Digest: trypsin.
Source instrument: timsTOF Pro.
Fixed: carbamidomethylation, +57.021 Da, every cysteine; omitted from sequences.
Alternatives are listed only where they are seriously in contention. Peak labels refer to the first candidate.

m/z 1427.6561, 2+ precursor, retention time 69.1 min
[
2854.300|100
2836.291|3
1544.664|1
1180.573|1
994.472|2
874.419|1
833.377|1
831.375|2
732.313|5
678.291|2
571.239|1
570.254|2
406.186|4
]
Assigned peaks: 2854.300 prec, 732.313 y5, 406.186 y3, 831.375 y6, 678.291 b7, 874.419 b9-H2O, 1180.573 y21-NH3++
Possible peptides:
1. DTSSSTVTLTGQSLQTEDTAVYYCAR	about even, 60%